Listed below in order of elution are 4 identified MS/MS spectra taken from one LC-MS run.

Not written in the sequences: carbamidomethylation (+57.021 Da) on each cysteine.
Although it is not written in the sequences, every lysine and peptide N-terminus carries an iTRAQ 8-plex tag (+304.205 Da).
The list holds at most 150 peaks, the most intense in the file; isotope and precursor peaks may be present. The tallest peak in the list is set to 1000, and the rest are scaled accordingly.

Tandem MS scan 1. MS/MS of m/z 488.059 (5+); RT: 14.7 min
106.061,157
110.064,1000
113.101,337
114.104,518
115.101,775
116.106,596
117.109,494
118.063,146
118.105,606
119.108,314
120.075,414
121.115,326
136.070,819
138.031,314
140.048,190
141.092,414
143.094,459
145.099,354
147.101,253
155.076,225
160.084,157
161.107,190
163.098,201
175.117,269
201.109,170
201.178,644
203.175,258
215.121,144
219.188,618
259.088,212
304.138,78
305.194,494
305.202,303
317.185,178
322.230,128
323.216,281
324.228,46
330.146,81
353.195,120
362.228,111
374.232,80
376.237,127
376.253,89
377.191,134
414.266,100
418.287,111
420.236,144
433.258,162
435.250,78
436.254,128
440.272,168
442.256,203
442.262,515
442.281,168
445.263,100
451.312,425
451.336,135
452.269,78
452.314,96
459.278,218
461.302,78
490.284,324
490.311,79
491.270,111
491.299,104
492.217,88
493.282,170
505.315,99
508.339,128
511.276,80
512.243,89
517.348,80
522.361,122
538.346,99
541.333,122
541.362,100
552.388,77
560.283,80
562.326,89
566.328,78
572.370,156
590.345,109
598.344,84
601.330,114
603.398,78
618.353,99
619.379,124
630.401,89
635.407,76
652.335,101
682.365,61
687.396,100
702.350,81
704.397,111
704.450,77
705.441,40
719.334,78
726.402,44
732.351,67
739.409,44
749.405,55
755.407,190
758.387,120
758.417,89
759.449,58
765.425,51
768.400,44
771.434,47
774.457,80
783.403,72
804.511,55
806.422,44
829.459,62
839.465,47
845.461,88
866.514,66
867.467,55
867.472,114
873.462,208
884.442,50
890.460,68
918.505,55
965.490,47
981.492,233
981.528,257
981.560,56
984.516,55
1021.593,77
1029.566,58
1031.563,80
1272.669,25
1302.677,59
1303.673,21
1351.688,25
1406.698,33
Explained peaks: y1 175.117 | y3 377.191 | y4 490.284 | y6 755.407 | y7 884.442 | y8 981.492 | b1 442.262 | b2 541.333 | b3 704.397 | b4 867.472 | b6^2 511.276 | b14-17^2 965.490 | a4 839.465 | reporter ion 114.104 | reporter ion 115.101 | reporter ion 116.106 | reporter ion 117.109 | reporter ion 118.105 | reporter ion 119.108 | reporter ion 121.115
Likeliest peptide: HVYYPGLPSHPEHQLAMR, highly likely
Bond coverage: 11 of 17

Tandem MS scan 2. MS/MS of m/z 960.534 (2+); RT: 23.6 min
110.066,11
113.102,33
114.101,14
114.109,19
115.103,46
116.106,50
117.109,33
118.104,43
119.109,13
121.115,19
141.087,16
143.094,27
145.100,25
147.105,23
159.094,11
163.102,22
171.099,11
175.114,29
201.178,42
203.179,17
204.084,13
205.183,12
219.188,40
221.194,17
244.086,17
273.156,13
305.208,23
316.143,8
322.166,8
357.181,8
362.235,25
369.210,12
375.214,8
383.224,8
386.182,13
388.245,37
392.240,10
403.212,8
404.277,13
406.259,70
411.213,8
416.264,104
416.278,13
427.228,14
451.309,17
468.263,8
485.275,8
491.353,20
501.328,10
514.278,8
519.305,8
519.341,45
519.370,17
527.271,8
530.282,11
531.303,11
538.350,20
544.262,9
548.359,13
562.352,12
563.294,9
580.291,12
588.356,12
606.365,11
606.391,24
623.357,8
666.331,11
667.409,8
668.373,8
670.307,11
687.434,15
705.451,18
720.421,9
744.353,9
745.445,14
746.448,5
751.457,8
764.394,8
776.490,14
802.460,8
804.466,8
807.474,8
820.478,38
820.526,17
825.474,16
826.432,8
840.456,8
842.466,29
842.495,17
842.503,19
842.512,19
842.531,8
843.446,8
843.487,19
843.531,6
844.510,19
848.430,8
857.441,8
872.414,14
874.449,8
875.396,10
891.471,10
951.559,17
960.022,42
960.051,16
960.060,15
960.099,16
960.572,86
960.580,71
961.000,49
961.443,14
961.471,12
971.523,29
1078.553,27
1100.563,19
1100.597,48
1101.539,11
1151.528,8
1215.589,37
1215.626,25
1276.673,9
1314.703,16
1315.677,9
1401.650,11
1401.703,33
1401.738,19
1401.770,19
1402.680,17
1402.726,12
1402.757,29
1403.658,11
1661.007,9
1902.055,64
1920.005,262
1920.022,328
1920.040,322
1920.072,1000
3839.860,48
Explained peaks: y3 416.264 | y7 842.466 | y8 971.523 | y9 1100.563 | y10 1215.589 | y12 1401.703 | b1 406.259 | b2 519.341 | b3 606.365 | b4 705.451 | b5 820.478 | b7 1078.553 | b9 1276.673 | b2-18 501.328 | b3-18 588.356 | b4-18 687.434 | b5-18 802.460 | a2 491.353 | precursor 1920.022 | reporter ion 113.102 | reporter ion 114.109 | reporter ion 115.103 | reporter ion 116.106 | reporter ion 117.109 | reporter ion 118.104 | reporter ion 119.109 | reporter ion 121.115
Likeliest peptide: TISVDEEPTIDQLR, highly likely
Bond coverage: 9 of 13
Source protein: leucine--tRNA ligase (Ahy_A01g000759, A0A445EL18)

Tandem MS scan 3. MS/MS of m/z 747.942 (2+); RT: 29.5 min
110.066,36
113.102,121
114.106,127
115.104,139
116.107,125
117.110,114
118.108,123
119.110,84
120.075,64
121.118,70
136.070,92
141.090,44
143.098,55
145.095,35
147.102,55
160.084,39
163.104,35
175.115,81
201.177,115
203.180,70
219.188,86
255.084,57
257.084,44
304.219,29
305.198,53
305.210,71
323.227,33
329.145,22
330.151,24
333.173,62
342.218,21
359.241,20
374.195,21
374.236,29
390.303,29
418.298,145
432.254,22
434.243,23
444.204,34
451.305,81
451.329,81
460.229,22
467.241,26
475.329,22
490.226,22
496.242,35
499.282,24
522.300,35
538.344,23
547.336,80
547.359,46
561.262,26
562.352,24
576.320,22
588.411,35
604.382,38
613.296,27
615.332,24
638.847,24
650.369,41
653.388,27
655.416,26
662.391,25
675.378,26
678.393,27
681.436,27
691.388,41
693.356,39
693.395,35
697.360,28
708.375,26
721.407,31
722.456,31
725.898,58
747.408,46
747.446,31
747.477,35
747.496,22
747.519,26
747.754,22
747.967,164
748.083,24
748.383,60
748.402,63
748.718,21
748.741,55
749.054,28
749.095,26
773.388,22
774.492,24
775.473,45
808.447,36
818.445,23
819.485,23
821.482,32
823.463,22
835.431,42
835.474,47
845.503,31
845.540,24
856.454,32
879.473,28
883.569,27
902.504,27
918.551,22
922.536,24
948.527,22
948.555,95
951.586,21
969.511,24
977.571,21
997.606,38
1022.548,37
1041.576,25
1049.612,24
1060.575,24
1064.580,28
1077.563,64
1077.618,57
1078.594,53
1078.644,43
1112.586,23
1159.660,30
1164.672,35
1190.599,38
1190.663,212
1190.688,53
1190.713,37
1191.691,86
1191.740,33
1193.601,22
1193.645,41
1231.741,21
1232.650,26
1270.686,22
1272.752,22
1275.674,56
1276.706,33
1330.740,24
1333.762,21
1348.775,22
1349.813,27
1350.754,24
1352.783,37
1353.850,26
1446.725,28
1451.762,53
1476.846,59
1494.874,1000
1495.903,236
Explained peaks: y3 359.241 | y6 650.369 | y7 721.407 | y8 835.431 | y9 948.527 | y10 1077.563 | b1 418.298 | b2 547.336 | b5 845.503 | b7 1049.612 | y3-17 342.218 | y5-17 576.320 | a1 390.303 | reporter ion 113.102 | reporter ion 114.106 | reporter ion 115.104 | reporter ion 116.107 | reporter ion 117.110 | reporter ion 118.108 | reporter ion 119.110 | reporter ion 121.118
Likeliest peptide: IEINAGFSALR, highly likely
Bond coverage: 7 of 10

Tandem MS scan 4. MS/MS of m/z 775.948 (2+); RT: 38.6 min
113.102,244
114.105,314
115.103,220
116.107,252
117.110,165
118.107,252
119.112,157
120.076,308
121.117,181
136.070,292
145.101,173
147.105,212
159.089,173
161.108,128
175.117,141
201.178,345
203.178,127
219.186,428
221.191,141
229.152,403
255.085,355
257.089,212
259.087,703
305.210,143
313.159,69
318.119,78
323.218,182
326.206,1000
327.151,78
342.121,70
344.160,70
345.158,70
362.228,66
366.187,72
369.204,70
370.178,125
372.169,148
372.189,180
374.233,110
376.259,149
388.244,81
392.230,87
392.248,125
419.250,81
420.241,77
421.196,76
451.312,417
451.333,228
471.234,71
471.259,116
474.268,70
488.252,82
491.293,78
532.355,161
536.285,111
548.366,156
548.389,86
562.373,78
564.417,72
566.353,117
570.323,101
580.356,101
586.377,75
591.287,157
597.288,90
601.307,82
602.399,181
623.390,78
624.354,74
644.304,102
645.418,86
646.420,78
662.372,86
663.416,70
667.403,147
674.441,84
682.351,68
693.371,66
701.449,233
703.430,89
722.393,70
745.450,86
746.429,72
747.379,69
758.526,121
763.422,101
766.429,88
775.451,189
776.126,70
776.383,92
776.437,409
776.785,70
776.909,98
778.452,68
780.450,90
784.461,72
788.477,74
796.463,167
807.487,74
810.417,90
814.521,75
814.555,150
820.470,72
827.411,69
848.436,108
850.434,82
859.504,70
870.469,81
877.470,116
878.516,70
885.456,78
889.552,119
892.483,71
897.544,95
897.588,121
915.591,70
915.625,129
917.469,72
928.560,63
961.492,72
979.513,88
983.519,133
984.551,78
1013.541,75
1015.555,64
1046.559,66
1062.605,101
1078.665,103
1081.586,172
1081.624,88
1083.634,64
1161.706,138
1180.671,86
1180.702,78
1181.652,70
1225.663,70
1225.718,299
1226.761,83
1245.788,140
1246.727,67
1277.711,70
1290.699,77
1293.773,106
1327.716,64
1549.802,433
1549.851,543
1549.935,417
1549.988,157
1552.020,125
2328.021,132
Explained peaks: y2 229.152 | y3 326.206 | y7 850.434 | y9 1062.605 | b1 392.248 | b4 701.449 | b5 814.521 | b6 915.591 | b7 1078.665 | b8 1225.663 | b6-18 897.588 | intact tag 305.210 | reporter ion 113.102 | reporter ion 114.105 | reporter ion 115.103 | reporter ion 116.107 | reporter ion 117.110 | reporter ion 118.107 | reporter ion 119.112 | reporter ion 121.117
Likeliest peptide: SPIVITYM[+15.9949]PPI, highly likely
Bond coverage: 8 of 10

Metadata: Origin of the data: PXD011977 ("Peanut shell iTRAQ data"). Sampled organism(s): Arachis hypogaea. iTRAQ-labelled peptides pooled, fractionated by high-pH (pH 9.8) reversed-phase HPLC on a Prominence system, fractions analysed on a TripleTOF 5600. Recorded for this sample: run type: fraction series; material: shell; extract: high-pH reversed-phase peptide fraction; itraq channels: mixed treatment conditions. The enzyme used for digestion was trypsin. Instrument = TripleTOF 5600.